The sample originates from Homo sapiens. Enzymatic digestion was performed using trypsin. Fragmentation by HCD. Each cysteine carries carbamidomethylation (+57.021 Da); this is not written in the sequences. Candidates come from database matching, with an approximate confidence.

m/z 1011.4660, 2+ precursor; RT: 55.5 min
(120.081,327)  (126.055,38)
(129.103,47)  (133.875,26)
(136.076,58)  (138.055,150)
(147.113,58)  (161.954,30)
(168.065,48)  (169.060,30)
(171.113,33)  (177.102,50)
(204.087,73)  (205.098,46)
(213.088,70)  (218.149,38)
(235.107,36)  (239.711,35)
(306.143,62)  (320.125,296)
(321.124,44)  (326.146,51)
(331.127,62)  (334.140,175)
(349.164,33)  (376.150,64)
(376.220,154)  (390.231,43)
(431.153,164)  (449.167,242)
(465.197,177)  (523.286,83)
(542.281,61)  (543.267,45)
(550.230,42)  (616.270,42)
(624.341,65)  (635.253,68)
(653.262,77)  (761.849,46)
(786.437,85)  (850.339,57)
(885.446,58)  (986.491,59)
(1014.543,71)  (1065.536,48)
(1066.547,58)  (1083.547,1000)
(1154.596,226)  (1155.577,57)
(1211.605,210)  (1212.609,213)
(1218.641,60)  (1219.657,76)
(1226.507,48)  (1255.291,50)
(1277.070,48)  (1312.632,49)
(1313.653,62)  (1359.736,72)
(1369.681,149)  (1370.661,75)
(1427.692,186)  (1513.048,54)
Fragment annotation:
* 120.081 = F immonium
* 129.103 = y1-H2O
* 147.113 = y1
* 177.102 = GF-CO internal
* 205.098 = GF internal
* 218.149 = y2
* 306.143 = GFT internal
* 376.220 = y4
* 523.286 = y5
* 542.281 = y11 2+
* 624.341 = y6
* 635.253 = b6-H2O
* 653.262 = b6
* 850.339 = b9-H2O
* 885.446 = y9
* 986.491 = y10
* 1065.536 = y11-H2O
* 1066.547 = y11-H2O M+1
* 1083.547 = y11
* 1154.596 = y12
* 1211.605 = y13
* 1212.609 = y13 M+1
* 1312.632 = y14
* 1369.681 = y15
Peptide: (+43.01)-SGFNFGGTGAPTGGFTFGTAK
Probability: 0.90
Elemental formula: C91H128N24O29 | Mass error: -5.2 ppm | Explained intensity: 51% | Bond coverage: 12 of 20